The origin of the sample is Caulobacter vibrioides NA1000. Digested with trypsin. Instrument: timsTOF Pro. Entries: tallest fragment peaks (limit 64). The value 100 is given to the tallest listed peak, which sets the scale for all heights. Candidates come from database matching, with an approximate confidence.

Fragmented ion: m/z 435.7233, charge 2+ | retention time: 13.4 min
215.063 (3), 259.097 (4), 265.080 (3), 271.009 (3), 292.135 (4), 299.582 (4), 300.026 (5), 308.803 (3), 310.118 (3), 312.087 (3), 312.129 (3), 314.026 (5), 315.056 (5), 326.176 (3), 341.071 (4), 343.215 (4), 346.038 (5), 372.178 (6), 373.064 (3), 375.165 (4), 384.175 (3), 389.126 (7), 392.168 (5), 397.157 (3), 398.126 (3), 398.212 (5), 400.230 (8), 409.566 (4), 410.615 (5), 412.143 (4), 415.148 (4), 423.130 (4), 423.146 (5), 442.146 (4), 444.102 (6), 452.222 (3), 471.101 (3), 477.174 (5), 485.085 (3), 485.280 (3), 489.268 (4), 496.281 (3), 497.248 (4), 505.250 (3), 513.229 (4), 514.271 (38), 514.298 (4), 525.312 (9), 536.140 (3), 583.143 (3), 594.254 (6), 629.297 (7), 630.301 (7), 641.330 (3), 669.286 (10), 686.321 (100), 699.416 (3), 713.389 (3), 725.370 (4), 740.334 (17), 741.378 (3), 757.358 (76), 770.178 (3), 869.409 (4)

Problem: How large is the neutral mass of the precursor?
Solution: With 1.00728 as the proton mass, (m/z − 1.00728) × 2 = 869.432 Da.

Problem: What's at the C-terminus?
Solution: R (arginine).

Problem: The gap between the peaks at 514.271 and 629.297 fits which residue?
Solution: A residue mass of 115.027, that of aspartate (D), matches the observed gap of 115.026.

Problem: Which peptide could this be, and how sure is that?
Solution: LAGDNGPAR (prob. 0.99)

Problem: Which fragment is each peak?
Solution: 400.230 (y4); 497.248 (y5-NH3); 514.271 (y5); 629.297 (y6); 669.286 (y7-NH3); 686.321 (y7); 740.334 (y8-NH3); 757.358 (y8)

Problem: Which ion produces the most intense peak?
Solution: m/z 686.321 is y7: the last 7 residues (GDNGPAR), charge 1+.

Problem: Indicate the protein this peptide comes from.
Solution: Acetylornithine deacetylase (CCNA_03746, A0A0H3CFT4), residues 326 to 334.